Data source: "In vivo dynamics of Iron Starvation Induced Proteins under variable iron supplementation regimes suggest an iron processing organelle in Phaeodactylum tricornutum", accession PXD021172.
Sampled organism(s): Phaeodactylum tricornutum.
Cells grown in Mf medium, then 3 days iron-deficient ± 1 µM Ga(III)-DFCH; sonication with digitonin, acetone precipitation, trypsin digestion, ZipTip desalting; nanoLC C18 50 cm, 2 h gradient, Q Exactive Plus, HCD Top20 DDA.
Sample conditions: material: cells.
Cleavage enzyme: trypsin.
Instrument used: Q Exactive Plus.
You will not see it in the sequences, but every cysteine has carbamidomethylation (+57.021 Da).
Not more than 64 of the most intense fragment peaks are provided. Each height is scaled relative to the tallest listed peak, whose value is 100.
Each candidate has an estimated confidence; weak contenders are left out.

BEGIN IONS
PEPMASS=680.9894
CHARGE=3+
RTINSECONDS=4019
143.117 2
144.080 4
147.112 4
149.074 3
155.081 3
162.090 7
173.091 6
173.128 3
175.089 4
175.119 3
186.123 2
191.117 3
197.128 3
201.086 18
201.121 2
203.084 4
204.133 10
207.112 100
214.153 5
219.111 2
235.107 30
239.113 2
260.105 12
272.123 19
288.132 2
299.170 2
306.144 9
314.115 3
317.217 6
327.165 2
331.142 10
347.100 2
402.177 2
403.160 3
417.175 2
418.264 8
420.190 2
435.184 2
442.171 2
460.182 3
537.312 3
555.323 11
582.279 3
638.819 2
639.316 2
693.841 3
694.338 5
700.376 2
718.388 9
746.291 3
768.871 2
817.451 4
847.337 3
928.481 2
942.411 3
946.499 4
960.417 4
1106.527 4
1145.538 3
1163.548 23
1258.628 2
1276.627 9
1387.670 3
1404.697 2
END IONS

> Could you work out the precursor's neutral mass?
Using (m/z − 1.00728) × 3, the mass is 2039.946 Da.

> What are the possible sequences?
SFAEAMQIGCEVYHTLGK
Confidence in the match: secure, 99%
Other candidates: none

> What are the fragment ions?
147.11 [y1+], 173.09 [int. AE-CO], 175.09 [int. AM-CO], 186.12 [y2-H2O+], 191.12 [int. FA-CO], 201.09 [int. AE], 201.12 [y4-NH3++], 203.08 [int. AM], 204.13 [y2+], 207.11 [a2+], 219.11 [int. FA], 235.11 [b2+], 239.11 [int. HT], 260.11 [int. MQ], 272.12 [int. AEA], 288.13 [b3-H2O+], 299.17 [int. QIG], 306.14 [b3+], 317.22 [y3+], 331.14 [int. AMQ], 347.10 [int. GCE], 402.18 [int. YHT], 403.16 [int. AEAM], 417.18 [b4-H2O+], 418.26 [y4+], 435.18 [b4+], 460.18 [int. EAMQ], 537.31 [y5-H2O+], 555.32 [y5+], 582.28 [y10++], 638.82 [y11++], 639.32 [y11++ iso1], 693.84 [y12-H2O++], 694.34 [y12-NH3++], 700.38 [y6-H2O+], 718.39 [y6+], 817.45 [y7+], 928.48 [y8-H2O+], 946.50 [y8+], 1106.53 [y9+], 1145.54 [y10-H2O+], 1163.55 [y10+], 1258.63 [y11-H2O+], 1276.63 [y11+], 1387.67 [y12-NH3+], 1404.70 [y12+]

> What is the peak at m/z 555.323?
Assignment for m/z 555.323: y5+, i.e. the last 5 residues (HTLGK), charge 1+.

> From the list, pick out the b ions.
b2, b3 and b4.